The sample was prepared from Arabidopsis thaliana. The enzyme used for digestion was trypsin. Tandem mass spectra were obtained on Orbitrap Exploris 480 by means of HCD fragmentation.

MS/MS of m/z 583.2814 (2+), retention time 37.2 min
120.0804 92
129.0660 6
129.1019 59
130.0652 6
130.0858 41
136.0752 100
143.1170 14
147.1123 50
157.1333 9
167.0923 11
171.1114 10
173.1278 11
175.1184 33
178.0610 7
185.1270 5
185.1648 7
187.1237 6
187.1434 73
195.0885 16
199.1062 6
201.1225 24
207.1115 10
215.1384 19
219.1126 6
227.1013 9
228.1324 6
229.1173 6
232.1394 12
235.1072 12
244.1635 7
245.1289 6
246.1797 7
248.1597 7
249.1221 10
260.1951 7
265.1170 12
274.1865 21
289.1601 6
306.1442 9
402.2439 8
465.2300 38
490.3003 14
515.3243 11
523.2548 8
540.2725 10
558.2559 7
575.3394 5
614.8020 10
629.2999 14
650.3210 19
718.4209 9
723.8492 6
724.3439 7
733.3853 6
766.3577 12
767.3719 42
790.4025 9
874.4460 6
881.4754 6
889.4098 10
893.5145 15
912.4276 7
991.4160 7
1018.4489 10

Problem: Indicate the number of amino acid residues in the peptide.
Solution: 11 residues long.

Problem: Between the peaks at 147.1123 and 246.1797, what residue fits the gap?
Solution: The difference is 99.0674, which corresponds to valine (V), residue mass 99.0684.

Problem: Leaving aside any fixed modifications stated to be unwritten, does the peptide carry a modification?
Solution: Yes: oxidation on M3.

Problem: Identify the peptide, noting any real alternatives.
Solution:
1. DLM(ox)GGADPFVK (confident, 99%)

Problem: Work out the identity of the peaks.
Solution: {"120.0804": "imm. F", "129.1019": "y1-H2O", "130.0858": "y1-NH3", "147.1123": "y1", "201.1225": "a2", "229.1173": "b2", "246.1797": "y2", "490.3003": "y4", "733.3853": "y7", "790.4025": "y8"}

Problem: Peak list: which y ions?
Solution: y1, y2, y4, y7 and y8.